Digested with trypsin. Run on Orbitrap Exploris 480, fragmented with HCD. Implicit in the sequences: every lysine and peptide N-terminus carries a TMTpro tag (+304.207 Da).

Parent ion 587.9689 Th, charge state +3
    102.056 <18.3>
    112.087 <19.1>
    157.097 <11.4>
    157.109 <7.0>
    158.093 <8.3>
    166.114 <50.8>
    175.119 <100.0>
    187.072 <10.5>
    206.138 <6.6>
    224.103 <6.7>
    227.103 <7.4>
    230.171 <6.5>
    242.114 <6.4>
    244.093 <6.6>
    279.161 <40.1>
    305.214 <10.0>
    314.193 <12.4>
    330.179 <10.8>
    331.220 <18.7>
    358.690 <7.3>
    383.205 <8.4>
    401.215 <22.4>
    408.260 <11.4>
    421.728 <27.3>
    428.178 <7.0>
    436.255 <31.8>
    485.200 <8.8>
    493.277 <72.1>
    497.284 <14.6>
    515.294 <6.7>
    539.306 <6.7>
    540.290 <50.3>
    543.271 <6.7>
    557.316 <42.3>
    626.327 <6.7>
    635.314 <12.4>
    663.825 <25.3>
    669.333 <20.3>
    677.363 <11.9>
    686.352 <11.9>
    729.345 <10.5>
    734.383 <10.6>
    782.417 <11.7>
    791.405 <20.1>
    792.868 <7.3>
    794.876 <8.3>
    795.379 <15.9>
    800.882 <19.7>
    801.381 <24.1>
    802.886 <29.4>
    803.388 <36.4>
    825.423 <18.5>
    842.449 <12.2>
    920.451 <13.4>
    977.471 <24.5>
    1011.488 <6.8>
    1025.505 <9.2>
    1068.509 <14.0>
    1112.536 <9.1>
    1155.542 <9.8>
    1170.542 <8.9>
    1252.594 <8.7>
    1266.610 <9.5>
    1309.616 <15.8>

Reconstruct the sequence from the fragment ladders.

The precursor appears at m/z 587.9689 with charge 3+; its neutral mass is 1760.885 Da.

The y series is read from the C-terminus and starts from water plus a proton (19.018):
y1 175.119: +156.101 = R
y2 331.220: +156.101 = R
y4 557.316: +226.096 = a gap that may be E + P (this step gives no order)
y5 686.352: +129.036 = E
y? 842.449: +156.097 = a gap that may be R, or G + V (this step gives no order)
MH+ exceeds the last y ion by 919.44, corresponding to a gap, left open

b-ion ladder, read starting at the N-terminus, from a single proton (1.007):
b1 436.255: +435.248 = M with the terminal +304.21
b2 493.277: +57.022 = G
b4 677.363: +184.086 = a gap that may be P + S (this step gives no order)
b5 734.383: +57.020 = G
b6 791.405: +57.022 = G
b7 920.451: +129.046 = E
b8 977.471: +57.020 = G

Across the two ladders, b 977.471 to the complement of y 686.352: 99.08 = V

So far the sequence reads MG<gap 184.086>GGEGVE<gap 226.096>RR, with masses in place of the unread parts.

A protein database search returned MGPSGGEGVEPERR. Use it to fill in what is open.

PS accounts for the 184.086 gap (calc. 184.085).
PE accounts for the 226.096 gap (calc. 226.095).
Peptide mass: 1760.880 Da (calculated).

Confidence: high
Fragment matches: Imm-E 102.056, Imm-R-NH3 112.087, internal GV 157.097, y1-H2O 157.109, y1-NH3 158.093, y2²⁺ 166.114, y1 175.119, internal GE 187.072, internal GPS-H2O 224.103, internal EP 227.103, internal GPS 242.114, internal GGE 244.093, y4²⁺ 279.161, intact tag 305.214, y2-NH3 314.193, y2 331.220, internal PER 383.205, a1 408.260, y7²⁺ 421.728, internal PSGGE 428.178, b1 436.255, internal PSGGEG 485.200, b2 493.277, y4-H2O 539.306, y4-NH3 540.290, y10²⁺ 543.271, y4 557.316, y12²⁺ 635.314, y13²⁺ 663.825, y5-NH3 669.333, b4 677.363, y5 686.352, b5 734.383, b6 791.405, y7-NH3 825.423, y7 842.449, b7 920.451, b8 977.471, y9-NH3 1011.488, y10-NH3 1068.509, y11-NH3 1155.542, y12-NH3 1252.594, y13-NH3 1309.616